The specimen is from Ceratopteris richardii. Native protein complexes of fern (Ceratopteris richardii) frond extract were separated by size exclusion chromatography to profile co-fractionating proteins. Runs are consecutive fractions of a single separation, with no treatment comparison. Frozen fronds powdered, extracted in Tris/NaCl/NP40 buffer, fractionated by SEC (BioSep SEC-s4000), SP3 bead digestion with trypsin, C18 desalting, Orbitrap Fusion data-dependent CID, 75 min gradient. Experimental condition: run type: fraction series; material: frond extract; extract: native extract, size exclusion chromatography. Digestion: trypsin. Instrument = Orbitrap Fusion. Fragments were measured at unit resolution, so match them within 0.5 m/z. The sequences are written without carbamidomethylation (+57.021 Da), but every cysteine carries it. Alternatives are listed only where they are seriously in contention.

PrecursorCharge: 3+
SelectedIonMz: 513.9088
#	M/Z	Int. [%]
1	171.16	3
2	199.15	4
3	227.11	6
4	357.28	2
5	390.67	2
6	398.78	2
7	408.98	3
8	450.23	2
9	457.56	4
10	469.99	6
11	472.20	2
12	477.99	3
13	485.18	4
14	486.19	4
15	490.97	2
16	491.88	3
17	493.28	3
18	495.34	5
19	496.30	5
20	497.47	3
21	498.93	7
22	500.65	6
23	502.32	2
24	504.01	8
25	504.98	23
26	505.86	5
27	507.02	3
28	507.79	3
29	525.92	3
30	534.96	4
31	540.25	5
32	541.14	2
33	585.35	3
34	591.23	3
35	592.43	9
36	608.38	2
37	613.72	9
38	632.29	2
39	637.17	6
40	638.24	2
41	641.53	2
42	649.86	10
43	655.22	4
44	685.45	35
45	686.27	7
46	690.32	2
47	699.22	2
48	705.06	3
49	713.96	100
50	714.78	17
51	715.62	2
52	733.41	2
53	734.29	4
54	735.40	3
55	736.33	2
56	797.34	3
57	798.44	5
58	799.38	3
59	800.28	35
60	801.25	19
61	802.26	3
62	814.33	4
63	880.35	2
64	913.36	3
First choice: IGADDEGKVDMAYR
Reliability: near certain, 99%
Other contenders: none close
Modified residues: none
Chemical formula: C64H102N18O24S
Mass error: +0.7 ppm
Intensity explained: 38%
Protein's organism: Ceratopteris richardii
Precursor neutral mass: 1538.705 Da
Marked peaks: {"171.16": "b2", "472.20": "b5", "540.25": "y4", "541.14": "y4 isotope", "592.43": "y10²⁺", "649.86": "y11²⁺", "655.22": "y5", "685.45": "y12²⁺", "713.96": "y13²⁺"}